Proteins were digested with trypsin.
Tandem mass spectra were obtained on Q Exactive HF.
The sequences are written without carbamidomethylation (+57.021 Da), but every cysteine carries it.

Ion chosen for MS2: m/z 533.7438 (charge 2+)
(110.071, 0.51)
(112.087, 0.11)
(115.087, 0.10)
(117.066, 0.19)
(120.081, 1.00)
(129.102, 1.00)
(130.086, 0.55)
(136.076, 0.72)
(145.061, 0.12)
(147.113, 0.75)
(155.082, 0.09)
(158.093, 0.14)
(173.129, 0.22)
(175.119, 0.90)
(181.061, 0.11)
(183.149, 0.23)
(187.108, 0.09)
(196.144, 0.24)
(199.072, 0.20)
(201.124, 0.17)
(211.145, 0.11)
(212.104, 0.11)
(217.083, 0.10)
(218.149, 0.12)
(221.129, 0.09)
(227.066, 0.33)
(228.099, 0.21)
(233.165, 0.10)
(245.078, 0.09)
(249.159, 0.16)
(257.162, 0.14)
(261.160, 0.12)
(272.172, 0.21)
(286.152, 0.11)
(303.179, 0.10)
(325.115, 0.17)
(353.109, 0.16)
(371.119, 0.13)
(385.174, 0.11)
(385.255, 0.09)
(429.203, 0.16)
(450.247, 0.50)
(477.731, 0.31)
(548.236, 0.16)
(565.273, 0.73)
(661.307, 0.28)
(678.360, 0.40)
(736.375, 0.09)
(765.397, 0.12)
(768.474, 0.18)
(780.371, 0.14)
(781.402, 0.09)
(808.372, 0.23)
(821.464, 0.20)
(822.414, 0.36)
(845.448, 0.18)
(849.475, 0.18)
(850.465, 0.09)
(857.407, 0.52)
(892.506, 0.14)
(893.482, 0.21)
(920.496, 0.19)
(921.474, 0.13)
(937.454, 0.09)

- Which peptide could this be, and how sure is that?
  EDGSLDFQR (confidence 99%)

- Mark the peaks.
  112.087 [immonium R-NH3]; 120.081 [immonium F]; 158.093 [y1-NH3]; 175.119 [y1]; 217.083 [a2]; 227.066 [b2-H2O]; 245.078 [b2]; 286.152 [y2-NH3]; 303.179 [y2]; 371.119 [b4-H2O]; 450.247 [y3]; 565.273 [y4]; 678.360 [y5]; 765.397 [y6]; 822.414 [y7]; 937.454 [y8]

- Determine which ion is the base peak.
  Assignment for m/z 120.081: immonium F, i.e. the immonium ion of phenylalanine.

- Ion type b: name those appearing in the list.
  b2.

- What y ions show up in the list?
  y1, y2, y3, y4, y5, y6, y7 and y8.